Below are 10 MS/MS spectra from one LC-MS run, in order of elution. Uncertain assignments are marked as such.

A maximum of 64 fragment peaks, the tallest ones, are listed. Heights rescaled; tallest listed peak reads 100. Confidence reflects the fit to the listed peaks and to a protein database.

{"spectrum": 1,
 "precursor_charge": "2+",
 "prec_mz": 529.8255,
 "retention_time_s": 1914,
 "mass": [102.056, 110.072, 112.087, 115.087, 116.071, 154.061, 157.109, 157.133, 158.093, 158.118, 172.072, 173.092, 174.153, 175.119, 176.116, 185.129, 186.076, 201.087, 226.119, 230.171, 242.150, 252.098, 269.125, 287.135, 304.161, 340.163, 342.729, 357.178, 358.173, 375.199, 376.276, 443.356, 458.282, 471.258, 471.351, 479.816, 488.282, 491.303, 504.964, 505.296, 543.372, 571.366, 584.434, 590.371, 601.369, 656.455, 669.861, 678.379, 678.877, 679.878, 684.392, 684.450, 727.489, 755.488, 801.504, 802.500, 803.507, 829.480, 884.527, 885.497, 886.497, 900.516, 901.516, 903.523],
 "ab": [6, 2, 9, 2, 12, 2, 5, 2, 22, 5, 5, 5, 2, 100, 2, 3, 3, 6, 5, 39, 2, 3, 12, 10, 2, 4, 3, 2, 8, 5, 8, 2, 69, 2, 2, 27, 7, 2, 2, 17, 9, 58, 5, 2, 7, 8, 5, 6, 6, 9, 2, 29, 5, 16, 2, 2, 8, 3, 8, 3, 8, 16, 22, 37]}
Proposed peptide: [+229.1629]-DLIAIER
Est. probability: 30%
Explained peaks:
- Imm-E, 102.056
- Imm-R-NH3, 112.087
- y1-H2O, 157.109
- IA-CO internal, 157.133
- y1-NH3, 158.093
- y1, 175.119
- IA internal, 185.129
- cleaved tag, 230.171
- y2-NH3, 287.135
- y2, 304.161
- b2, 458.282
- y4-NH3, 471.258
- y4, 488.282
- a3, 543.372
- b3, 571.366
- y5, 601.369
- a5, 727.489
- b5, 755.488
- b6, 884.527

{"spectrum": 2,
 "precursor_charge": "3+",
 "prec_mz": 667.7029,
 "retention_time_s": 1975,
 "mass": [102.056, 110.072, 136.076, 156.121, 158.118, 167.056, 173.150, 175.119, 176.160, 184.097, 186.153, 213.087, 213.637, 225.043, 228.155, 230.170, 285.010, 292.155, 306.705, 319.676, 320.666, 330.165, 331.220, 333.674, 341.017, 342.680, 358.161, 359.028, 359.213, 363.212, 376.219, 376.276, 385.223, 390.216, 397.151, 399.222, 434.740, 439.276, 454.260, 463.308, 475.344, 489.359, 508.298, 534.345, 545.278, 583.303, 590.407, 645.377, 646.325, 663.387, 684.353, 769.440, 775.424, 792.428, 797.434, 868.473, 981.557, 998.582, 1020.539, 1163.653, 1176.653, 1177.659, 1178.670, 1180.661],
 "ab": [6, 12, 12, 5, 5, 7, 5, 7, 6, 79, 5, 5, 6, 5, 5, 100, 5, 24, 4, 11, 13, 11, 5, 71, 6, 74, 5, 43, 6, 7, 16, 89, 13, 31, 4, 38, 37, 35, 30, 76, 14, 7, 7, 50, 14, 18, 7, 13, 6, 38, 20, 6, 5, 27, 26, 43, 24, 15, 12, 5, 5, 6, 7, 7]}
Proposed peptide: [+229.1629]-SHETLAIK[+100.0160]EEASK[+229.1629]
Est. probability: 90%
Explained peaks:
- Imm-E, 102.056
- Imm-H, 110.072
- cleaved tag, 230.170
- b3++, 292.155
- K[+100.0160]E-CO internal, 330.165
- b4-H2O++, 333.674
- b4++, 342.680
- K[+100.0160]E internal, 358.161
- y1, 376.276
- b5-H2O++, 390.216
- b5++, 399.222
- b6++, 434.740
- b2, 454.260
- y2, 463.308
- y3, 534.345
- b3, 583.303
- y4-H2O, 645.377
- y4, 663.387
- b4, 684.353
- a5, 769.440
- y5, 792.428
- b5, 797.434
- b6, 868.473
- b7, 981.557
- y6, 1020.539

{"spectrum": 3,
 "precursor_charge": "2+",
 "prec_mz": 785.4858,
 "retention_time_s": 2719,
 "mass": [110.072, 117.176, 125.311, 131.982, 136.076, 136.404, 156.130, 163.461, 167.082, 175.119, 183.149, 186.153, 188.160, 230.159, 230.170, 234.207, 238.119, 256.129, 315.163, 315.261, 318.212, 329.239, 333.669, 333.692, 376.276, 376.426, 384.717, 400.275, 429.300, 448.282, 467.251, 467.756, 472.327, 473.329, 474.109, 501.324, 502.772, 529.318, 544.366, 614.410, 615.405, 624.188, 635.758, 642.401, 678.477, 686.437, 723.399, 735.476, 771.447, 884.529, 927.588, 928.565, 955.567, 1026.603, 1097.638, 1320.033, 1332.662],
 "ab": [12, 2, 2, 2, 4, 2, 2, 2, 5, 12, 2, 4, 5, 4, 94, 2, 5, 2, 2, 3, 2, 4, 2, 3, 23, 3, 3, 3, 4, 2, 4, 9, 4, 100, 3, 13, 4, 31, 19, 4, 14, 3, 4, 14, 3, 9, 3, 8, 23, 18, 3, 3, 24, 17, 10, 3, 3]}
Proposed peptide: [+229.1629]-AK[+100.0160]LELAAAPK[+229.1629]
Est. probability: 90%
Explained peaks:
- cleaved tag, 230.170
- y1, 376.276
- y2, 473.329
- a2, 501.324
- b2, 529.318
- y3, 544.366
- a3, 614.410
- y4, 615.405
- b3, 642.401
- y5, 686.437
- b4, 771.447
- b5, 884.529
- y7, 928.565
- b6, 955.567
- b7, 1026.603
- b8, 1097.638

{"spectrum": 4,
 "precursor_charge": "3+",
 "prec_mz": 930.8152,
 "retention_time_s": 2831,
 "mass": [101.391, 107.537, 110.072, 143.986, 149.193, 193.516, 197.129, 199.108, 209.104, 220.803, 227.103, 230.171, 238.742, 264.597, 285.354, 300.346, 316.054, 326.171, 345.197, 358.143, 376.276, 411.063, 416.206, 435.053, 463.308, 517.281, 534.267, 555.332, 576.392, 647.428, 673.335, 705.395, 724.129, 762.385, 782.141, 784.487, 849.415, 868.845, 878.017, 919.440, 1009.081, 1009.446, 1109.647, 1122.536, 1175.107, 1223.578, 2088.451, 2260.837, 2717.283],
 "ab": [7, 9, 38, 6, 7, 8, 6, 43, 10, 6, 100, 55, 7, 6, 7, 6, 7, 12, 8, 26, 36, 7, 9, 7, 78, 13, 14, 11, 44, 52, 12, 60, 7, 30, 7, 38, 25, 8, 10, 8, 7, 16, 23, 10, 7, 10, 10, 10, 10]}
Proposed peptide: [+229.1629]-DTASSASC[+57.0215]LTPEMVPEVHAISK[+229.1629] as its M+2 isotope
Est. probability: 99%
Explained peaks:
- Imm-H, 110.072
- VP internal, 197.129
- TP internal, 199.108
- HA internal, 209.104
- PE internal, 227.103
- cleaved tag, 230.171
- VPE internal, 326.171
- b1, 345.197
- PEM internal, 358.143
- y1, 376.276
- y2, 463.308
- b3, 517.281
- PEVHA internal, 534.267
- y8++, 555.332
- y3, 576.392
- y4, 647.428
- b5-H2O, 673.335
- b6, 762.385
- y5, 784.487
- b7, 849.415
- b8, 1009.446
- y8, 1109.647
- b9, 1122.536
- b10, 1223.578

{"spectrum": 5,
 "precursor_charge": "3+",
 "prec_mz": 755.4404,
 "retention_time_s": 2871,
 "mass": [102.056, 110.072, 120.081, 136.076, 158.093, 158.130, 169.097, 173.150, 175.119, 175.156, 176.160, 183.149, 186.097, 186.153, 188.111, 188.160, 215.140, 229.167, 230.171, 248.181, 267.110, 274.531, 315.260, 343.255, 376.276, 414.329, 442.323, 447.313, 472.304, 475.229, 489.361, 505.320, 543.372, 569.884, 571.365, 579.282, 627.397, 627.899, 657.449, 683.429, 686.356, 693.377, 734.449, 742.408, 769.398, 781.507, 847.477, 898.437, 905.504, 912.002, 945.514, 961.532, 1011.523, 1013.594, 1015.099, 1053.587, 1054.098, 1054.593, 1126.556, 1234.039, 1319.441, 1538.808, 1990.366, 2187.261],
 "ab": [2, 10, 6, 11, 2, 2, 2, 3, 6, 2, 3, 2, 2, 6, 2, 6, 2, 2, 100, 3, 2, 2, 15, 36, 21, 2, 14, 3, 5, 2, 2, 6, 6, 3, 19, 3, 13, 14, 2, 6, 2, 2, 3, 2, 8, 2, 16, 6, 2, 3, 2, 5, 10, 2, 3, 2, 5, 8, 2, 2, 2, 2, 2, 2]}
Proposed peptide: [+229.1629]-IVEPLK[+229.1629]DIETM[+31.9898]EK[+229.1629]
Est. probability: 90%
Explained peaks:
- Imm-E, 102.056
- cleaved tag, 230.171
- a1, 315.260
- b1, 343.255
- y1, 376.276
- a2, 414.329
- b2, 442.323
- y2, 505.320
- a3, 543.372
- b6++, 569.884
- b3, 571.365
- b7++, 627.397
- b7++ iso1, 627.899
- PLK[+229.1629]D internal, 683.429
- y8++, 742.408
- y4, 769.398
- b5, 781.507
- y10++, 847.477
- y5, 898.437
- y11++, 912.002
- y12++, 961.532
- y6, 1011.523
- y7, 1126.556

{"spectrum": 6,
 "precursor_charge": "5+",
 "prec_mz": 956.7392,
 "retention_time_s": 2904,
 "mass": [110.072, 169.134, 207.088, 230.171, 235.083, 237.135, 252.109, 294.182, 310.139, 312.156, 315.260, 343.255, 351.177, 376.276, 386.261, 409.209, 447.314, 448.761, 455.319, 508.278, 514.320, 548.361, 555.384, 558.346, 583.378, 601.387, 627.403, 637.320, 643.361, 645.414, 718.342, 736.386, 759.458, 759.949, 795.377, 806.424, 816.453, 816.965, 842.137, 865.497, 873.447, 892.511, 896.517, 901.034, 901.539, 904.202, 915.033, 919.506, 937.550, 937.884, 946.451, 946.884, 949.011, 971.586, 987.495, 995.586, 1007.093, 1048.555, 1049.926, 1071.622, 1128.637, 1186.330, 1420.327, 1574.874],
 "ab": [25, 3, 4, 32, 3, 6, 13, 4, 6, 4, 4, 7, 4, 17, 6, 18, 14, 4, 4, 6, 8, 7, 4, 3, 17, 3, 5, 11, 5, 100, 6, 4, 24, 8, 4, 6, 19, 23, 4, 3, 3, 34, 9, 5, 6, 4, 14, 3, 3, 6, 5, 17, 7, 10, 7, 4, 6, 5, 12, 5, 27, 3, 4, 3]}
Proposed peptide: [+229.1629]-IGGGEYIELK[+229.1629]NPVIAQDPK[+229.1629]QPPDPPVDVEVHNPTAK[+229.1629] as its M+1 isotope
Est. probability: 90%
Other contenders: [+229.1629]-IGGGEYIELK[+229.1629]NPVIAQDPK[+229.1629]Q[+0.9840]PPDPPVDVEVHNPTAK[+229.1629] - 5%
A deamidated peptide is hard to tell from a heavier isotope of the unmodified one.
Explained peaks (first sequence):
- Imm-H, 110.072
- cleaved tag, 230.171
- VH internal, 237.135
- HN internal, 252.109
- PPV internal, 294.182
- PPD internal, 310.139
- PVD internal, 312.156
- a1, 315.260
- b1, 343.255
- VHN internal, 351.177
- y1, 376.276
- DPPV internal, 409.209
- y2, 447.314
- y6++, 448.761
- PK[+229.1629] internal, 455.319
- PPVDV internal, 508.278
- b4, 514.320
- y3, 548.361
- PK[+229.1629]Q internal, 583.378
- y4-H2O, 627.403
- PPVDVE internal, 637.320
- b5, 643.361
- y4, 645.414
- y5, 759.458
- b10++, 759.949
- b6, 806.424
- y13++, 816.453
- b11++, 816.965
- b12++, 865.497
- PK[+229.1629]QPPD internal, 892.511
- y6, 896.517
- b19+++, 904.202
- b13++, 915.033
- b7, 919.506
- b20+++, 946.884
- y7, 995.586
- b15++, 1007.093
- b8, 1048.555
- b23+++, 1049.926
- b17++, 1128.637

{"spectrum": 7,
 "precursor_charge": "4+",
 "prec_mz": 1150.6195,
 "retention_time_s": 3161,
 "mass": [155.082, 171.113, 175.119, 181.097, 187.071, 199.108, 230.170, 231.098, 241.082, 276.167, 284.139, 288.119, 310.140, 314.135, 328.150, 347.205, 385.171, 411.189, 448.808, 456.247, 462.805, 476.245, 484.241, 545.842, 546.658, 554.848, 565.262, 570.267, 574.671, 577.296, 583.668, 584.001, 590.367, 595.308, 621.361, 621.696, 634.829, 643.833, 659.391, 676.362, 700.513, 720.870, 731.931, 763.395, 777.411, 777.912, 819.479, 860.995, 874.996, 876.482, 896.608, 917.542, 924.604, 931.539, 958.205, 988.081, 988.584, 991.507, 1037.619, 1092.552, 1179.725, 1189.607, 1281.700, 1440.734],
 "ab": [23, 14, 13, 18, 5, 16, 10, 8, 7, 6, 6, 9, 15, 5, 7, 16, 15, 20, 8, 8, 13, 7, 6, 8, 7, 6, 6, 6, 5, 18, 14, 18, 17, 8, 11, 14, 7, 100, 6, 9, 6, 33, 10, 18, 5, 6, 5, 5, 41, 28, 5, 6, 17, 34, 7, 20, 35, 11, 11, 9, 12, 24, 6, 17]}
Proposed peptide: [+229.1629]-LK[+229.1629]SHPSAPWTGQIIVTEEEPTEGVIPGPPTDLSVTEATR as its M+1 isotope
Est. probability: 99%
Explained peaks:
- PG internal, 155.082
- PT-CO internal, 171.113
- y1, 175.119
- PT-H2O internal, 181.097
- EG internal, 187.071
- PT internal, 199.108
- cleaved tag, 230.170
- TE internal, 231.098
- y2, 276.167
- PW internal, 284.139
- TEG internal, 288.119
- EPT-H2O internal, 310.140
- PTD internal, 314.135
- EPT internal, 328.150
- y3, 347.205
- PTEG internal, 385.171
- PPTD internal, 411.189
- b4++, 462.805
- y4, 476.245
- PTEGV internal, 484.241
- b6-H2O++, 545.842
- b6++, 554.848
- PGPPTD internal, 565.262
- PWTGQ internal, 570.267
- y5, 577.296
- b12+++, 583.668
- b12+++ iso1, 584.001
- b7++, 590.367
- y11++, 595.308
- b13+++, 621.361
- b13+++ iso1, 621.696
- y12-H2O++, 634.829
- y12++, 643.833
- y6, 676.362
- b2, 700.513
- y14++, 720.870
- b9++, 731.931
- y7, 763.395
- y15++, 777.411
- y15++ iso1, 777.912
- b12++, 874.996
- y8, 876.482
- a4, 896.608
- b4, 924.604
- b13++, 931.539
- b14++, 988.081
- b14++ iso1, 988.584
- y9, 991.507
- b15++, 1037.619
- y10, 1092.552
- b7, 1179.725
- y11, 1189.607
- b19++, 1281.700
- y14, 1440.734

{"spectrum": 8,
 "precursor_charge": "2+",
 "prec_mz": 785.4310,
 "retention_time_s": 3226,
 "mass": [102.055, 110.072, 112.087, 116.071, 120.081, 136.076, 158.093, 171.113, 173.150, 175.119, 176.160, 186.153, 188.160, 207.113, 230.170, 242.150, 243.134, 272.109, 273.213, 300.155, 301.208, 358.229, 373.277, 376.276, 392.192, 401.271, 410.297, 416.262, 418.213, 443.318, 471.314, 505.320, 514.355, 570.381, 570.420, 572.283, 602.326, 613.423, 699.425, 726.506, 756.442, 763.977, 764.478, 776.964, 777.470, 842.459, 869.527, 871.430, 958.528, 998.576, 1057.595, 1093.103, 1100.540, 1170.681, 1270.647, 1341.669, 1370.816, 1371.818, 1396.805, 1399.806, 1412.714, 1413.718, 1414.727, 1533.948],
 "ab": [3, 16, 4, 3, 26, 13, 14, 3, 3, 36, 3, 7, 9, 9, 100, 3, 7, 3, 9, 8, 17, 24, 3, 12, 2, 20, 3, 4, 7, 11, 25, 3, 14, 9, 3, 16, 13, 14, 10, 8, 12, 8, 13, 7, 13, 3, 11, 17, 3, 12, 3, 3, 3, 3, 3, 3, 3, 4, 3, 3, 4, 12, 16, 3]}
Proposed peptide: [+229.1629]-AGLVEGLEYSFR
Est. probability: 99%
Explained peaks:
- Imm-E, 102.055
- Imm-R-NH3, 112.087
- Imm-F, 120.081
- Imm-Y, 136.076
- y1-NH3, 158.093
- GL internal, 171.113
- y1, 175.119
- cleaved tag, 230.170
- LE internal, 243.134
- a1, 273.213
- EGL internal, 300.155
- b1, 301.208
- b2, 358.229
- y3-NH3, 392.192
- a3, 443.318
- b3, 471.314
- b4, 570.381
- y4, 572.283
- b5, 699.425
- b6, 756.442
- b7, 869.527
- y7, 871.430
- b8, 998.576

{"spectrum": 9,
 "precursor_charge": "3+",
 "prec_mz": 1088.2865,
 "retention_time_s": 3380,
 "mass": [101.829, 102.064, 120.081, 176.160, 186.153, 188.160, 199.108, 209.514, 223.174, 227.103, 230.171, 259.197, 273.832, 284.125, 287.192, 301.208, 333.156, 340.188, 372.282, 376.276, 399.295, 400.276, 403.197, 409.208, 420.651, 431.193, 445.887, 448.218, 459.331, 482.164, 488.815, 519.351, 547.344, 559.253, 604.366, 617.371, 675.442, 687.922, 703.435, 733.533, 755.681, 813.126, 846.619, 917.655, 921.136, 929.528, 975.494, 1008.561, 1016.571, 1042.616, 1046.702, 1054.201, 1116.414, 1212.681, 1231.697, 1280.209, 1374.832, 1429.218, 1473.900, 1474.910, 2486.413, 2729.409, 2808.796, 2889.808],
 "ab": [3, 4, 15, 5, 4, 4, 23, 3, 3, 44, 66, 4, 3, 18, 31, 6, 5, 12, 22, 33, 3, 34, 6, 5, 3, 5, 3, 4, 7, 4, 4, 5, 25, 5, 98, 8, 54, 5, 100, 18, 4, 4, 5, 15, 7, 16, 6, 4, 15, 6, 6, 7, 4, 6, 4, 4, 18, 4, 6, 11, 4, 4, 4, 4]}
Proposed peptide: [+229.1629]-GLFGVPELSTPEGFQVAQEEALK[+229.1629]K[+229.1629] as its M+1 isotope
Est. probability: 99%
Explained peaks:
- Imm-F, 120.081
- TP internal, 199.108
- PE internal, 227.103
- cleaved tag, 230.171
- a1, 259.197
- PEG internal, 284.125
- b1, 287.192
- GFQ internal, 333.156
- PEL internal, 340.188
- a2, 372.282
- y1, 376.276
- b2, 400.276
- PEGF internal, 431.193
- y4++, 459.331
- a3, 519.351
- b3, 547.344
- PEGFQ internal, 559.253
- b4, 604.366
- a5, 675.442
- y8++, 687.922
- b5, 703.435
- y2, 733.533
- y3, 846.619
- y4, 917.655
- b7, 929.528
- y14++, 1016.571
- b8, 1042.616
- y5, 1046.702
- b10-H2O, 1212.681
- y19++, 1280.209
- y8, 1374.832
- y9, 1473.900
- y9 iso1, 1474.910

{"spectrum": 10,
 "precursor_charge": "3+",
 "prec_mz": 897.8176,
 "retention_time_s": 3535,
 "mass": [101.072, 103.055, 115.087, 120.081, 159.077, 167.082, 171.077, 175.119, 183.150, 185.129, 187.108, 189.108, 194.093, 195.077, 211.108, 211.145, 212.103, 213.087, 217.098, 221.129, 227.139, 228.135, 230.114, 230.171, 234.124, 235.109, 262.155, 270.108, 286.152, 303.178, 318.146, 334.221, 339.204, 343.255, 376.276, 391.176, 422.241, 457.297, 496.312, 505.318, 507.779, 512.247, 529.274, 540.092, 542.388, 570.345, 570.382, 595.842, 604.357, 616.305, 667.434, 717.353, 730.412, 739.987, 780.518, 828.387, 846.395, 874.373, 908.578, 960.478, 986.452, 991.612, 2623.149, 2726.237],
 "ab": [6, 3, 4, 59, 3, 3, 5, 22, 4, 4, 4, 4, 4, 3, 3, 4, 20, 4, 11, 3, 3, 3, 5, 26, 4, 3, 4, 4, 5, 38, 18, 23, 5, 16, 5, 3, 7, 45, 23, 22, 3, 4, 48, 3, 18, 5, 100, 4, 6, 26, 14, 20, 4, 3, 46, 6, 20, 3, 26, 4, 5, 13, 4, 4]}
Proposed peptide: [+229.1629]-INLPIQTFSALN[+0.9840]FRETSPEQR
Est. probability: 80%
Other contenders: [+229.1629]-INLPIQTFSALNFRETSPEQR as its M+1 isotope - 10%
A deamidated peptide is hard to tell from a heavier isotope of the unmodified one.
Explained peaks (first sequence):
- Imm-Q, 101.072
- Imm-F, 120.081
- SA internal, 159.077
- y1, 175.119
- LP-CO internal, 183.150
- AL internal, 185.129
- LP internal, 211.145
- QT-H2O internal, 212.103
- FS-H2O internal, 217.098
- NL internal, 228.135
- QT internal, 230.114
- cleaved tag, 230.171
- FS internal, 235.109
- y2-NH3, 286.152
- y2, 303.178
- PIQ internal, 339.204
- b1, 343.255
- b2, 457.297
- y4-NH3, 512.247
- y4, 529.274
- a3, 542.388
- b3, 570.382
- y5, 616.305
- b4, 667.434
- y6, 717.353
- b5, 780.518
- y7-H2O, 828.387
- y7, 846.395
- b6, 908.578
- b7-H2O, 991.612

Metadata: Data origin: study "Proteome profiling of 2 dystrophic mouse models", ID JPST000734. Sample organism: Mus musculus. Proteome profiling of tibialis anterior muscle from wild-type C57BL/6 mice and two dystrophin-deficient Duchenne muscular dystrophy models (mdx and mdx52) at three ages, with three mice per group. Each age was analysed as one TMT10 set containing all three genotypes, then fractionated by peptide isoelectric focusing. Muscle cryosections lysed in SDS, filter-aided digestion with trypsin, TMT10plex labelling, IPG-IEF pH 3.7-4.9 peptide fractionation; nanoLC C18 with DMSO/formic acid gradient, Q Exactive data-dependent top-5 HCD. The sample: strain: C57BL/6 background; material: tibialis anterior muscle; health: mixed: healthy and Duchenne muscular dystrophy models; time: 80 weeks of age; multiplexed genotypes: wild type, mdx, mdx52 (3 mice each); fraction: IEF fraction 51. Protein cleavage by trypsin. Acquired on Q Exactive with HCD.